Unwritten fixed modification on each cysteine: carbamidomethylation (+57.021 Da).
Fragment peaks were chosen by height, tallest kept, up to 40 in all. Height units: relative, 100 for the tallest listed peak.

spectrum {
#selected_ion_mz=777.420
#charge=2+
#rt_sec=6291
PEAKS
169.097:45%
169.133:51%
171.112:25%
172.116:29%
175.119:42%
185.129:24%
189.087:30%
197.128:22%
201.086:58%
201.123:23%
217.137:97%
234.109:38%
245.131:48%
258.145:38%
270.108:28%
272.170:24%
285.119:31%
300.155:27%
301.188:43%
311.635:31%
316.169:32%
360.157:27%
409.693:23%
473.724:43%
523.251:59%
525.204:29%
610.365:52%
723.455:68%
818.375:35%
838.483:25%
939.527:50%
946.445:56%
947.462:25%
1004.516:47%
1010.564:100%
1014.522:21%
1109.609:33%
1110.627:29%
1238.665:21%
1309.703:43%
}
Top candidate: MIAEVATDLPQLPR
Certainty: confident
Calculated monoisotopic mass: 1552.8283 Da
Intensity explained: 40%
Protein: Transcriptional regulator, LysR-family (Rmet_0894, Q1LPZ6)
Taxon: Cupriavidus metallidurans
Fragment matches:
m/z 175.119: y1
m/z 217.137: a2
m/z 245.131: b2
m/z 272.170: y2
m/z 300.155: AEV internal
m/z 316.169: b3
m/z 610.365: y5
m/z 723.455: y6
m/z 838.483: y7
m/z 939.527: y8
m/z 1010.564: y9
m/z 1238.665: y11
m/z 1309.703: y12

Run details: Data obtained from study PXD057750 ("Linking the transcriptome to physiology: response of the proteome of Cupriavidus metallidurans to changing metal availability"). The specimen is from Cupriavidus metallidurans CH34. Conditions of this sample: medium: Tris-buffered mineral salt medium with sodium gluconate. Protein digestion was performed with trypsin. Precursors were fragmented using HCD; instrument: Orbitrap Exploris 480.